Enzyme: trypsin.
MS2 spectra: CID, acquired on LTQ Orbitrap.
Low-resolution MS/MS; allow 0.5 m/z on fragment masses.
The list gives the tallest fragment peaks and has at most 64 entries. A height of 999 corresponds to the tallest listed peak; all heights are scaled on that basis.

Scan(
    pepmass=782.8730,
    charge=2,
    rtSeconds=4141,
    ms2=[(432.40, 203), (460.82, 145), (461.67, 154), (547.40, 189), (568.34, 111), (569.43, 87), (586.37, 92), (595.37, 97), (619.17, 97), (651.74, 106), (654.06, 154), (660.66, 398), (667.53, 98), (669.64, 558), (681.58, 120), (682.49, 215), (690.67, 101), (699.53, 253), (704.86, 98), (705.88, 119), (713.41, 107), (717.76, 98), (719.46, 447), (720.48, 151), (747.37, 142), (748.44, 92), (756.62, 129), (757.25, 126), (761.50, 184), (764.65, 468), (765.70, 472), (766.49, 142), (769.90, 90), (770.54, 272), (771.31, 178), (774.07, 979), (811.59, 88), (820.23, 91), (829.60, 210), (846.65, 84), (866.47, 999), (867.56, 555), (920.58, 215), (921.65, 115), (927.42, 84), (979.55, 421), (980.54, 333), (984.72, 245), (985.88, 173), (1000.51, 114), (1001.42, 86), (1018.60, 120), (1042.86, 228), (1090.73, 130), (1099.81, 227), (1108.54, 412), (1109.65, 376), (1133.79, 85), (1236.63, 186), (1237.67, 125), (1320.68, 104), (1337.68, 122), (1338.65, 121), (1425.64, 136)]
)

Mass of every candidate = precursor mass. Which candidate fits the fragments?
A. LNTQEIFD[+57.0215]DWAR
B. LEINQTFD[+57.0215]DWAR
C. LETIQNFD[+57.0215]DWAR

Candidate A: LNTQEIFD[+57.0215]DWAR. b and y ions that find a matching peak: 15 for A, 8 for B and 10 for C.

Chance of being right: 90%
Peak assignments:
y(3): 432.40
y(4): 547.40
b(5)-H2O: 568.34
b(5): 586.37
y(9)^2: 619.17
y(10)^2: 669.64
b(6)-NH3: 682.49
b(6): 699.53
y(5): 719.46
y(5) 13C: 720.48
precursor-H2O^2: 774.07
b(7)-NH3: 829.60
b(7): 846.65
y(6): 866.47
y(6) 13C: 867.56
y(7): 979.55
y(7) 13C: 980.54
b(8)-H2O: 1000.51
b(8)-H2O 13C: 1001.42
b(8): 1018.60
y(8): 1108.54
y(9): 1236.63
y(9) 13C: 1237.67
y(10)-NH3: 1320.68
y(10): 1337.68
y(10) 13C: 1338.65